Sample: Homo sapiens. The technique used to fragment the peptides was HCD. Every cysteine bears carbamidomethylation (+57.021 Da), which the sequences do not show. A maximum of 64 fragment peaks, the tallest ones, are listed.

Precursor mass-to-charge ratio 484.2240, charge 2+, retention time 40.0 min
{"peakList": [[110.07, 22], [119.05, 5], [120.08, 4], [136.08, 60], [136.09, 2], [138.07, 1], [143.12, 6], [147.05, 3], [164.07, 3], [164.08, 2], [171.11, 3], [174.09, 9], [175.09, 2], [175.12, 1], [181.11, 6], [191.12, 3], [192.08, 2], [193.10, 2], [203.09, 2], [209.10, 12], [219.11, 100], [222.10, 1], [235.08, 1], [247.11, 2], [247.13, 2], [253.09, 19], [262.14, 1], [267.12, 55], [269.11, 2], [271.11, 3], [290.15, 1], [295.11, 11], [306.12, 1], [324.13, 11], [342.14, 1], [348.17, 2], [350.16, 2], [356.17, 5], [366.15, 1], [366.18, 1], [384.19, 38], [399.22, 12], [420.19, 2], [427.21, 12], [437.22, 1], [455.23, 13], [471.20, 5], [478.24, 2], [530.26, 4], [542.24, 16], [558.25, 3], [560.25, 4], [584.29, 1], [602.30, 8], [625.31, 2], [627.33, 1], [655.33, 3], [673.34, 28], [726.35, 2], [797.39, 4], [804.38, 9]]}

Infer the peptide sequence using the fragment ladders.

For the precursor at m/z 484.2240 in charge state 2+, the neutral mass is 966.433 Da.

The y series is read from the C-terminus and starts from water plus a proton (19.018):
y2 247.13: +228.11 = maybe D + L/I, or E + V, or M + P; order not shown
y3 384.19: +137.06 = H
y4 455.23: +71.04 = A
y5 602.30: +147.07 = F
y6 673.34: +71.04 = A
y7 804.38: +131.04 = M
Delta (MH+ - last y): 163.06 = Y

Starting from a proton (1.007), the b series reads from the N-terminus:
b2 295.11: +294.10 = maybe F + M(+15.99), or M + Y; order not shown
b3 366.15: +71.04 = A

From these steps alone: YMAFAH{228.11}.

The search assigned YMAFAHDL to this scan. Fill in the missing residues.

Gap 228.11 -> DL (228.111)
Peptide mass: 966.427 Da (calculated).

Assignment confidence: 0.99
Fragment annotation: [(219.11, "y4-H2O++"), (136.08, "Imm-Y"), (267.12, "a2"), (384.19, "y3"), (673.34, "y6"), (110.07, "Imm-H"), (253.09, "internal-HD"), (455.23, "y4"), (427.21, "internal-AFAH"), (209.10, "internal-AH"), (295.11, "b2"), (324.13, "internal-AHD"), (804.38, "y7"), (602.30, "y5"), (181.11, "internal-AH-CO"), (356.17, "internal-FAH"), (471.20, "internal-FAHD"), (120.08, "Imm-F"), (655.33, "y6-H2O"), (350.16, "internal-MAF"), (175.09, "internal-MA-CO"), (203.09, "internal-MA"), (247.13, "y2"), (366.15, "b3"), (366.18, "y3-H2O"), (584.29, "y5-H2O"), (437.22, "y4-H2O"), (290.15, "internal-AFA")]